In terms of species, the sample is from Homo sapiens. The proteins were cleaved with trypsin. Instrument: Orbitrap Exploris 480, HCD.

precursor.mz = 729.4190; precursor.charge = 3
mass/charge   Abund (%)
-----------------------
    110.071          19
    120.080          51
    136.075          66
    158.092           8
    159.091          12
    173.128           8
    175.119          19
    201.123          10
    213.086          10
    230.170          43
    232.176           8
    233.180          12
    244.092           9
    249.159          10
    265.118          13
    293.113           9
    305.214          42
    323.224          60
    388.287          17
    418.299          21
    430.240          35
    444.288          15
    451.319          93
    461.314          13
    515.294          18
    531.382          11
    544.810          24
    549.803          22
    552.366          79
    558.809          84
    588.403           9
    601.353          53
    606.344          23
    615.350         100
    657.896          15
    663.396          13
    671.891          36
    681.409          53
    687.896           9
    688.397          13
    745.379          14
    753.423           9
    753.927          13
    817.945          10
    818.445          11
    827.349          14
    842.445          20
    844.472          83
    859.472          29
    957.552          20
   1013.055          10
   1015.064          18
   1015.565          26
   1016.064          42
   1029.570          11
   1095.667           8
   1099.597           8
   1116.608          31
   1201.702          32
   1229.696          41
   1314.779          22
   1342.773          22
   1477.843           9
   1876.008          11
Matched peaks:
mz,ion
136.075,Y immonium
159.091,W immonium
173.128,internal-SL-CO
201.123,internal-SL
265.118,internal-YE-CO
293.113,internal-YE
305.214,intact tag
430.240,b4^2
451.319,y1
461.314,b1
515.294,b6^2
549.803,b7-H2O^2
552.366,y2
558.809,b7^2
606.344,b8-H2O^2
615.350,b8^2
663.396,y3-H2O
671.891,b9^2
681.409,y3
753.423,b10^2
753.927,b10^2 13C
817.945,b11^2
818.445,b11^2 13C
842.445,b4-NH3
844.472,y4
859.472,b4
957.552,y5
1029.570,b6
1116.608,b7
1201.702,a8
1229.696,b8
1314.779,a9
1342.773,b9
Candidate peptides: {"(tmtpro)-RPWN(deam)VASLIYETK(tmtpro)": "fairly confident"}
Modifications: a TMTpro tag on the N-terminus, deamidation on N4 and a TMTpro tag on K13
Molecular formula: C89[13C]14H162N20[15N]4O27
Error: -1.9 ppm
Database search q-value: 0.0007
Measured neutral mass: 2185.235 Da